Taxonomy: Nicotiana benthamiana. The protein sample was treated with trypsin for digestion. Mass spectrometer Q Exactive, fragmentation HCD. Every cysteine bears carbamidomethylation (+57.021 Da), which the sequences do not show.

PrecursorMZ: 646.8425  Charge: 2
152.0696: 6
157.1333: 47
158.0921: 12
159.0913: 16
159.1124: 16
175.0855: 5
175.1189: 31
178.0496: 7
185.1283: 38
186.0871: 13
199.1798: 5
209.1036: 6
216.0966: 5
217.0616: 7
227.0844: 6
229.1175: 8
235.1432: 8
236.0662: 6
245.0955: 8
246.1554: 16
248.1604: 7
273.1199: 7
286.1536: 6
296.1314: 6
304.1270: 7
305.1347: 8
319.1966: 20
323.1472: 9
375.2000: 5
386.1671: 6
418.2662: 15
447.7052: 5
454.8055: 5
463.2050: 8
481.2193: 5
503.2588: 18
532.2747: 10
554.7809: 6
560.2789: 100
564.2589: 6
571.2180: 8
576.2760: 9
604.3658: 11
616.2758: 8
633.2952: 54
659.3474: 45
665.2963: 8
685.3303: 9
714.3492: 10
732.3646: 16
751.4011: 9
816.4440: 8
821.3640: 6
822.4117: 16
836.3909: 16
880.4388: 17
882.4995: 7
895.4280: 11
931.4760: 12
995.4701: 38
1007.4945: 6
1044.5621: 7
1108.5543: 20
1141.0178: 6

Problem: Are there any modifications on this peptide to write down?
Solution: Yes. Modification(s): oxidation on M6.

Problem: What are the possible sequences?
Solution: ALLDEM(+15.99)SVVATK (near certain, 99%)

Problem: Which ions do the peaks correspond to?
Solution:
248.16	y(2)
319.20	y(3)
418.27	y(4)
604.37	y(6)
751.40	y(7)
880.44	y(8)
995.47	y(9)
1108.55	y(10)
554.78	y(10)++
185.13	b(2)
816.44	y(8)-CH4SO
931.48	y(9)-CH4SO
1044.56	y(10)-CH4SO
157.13	a(2)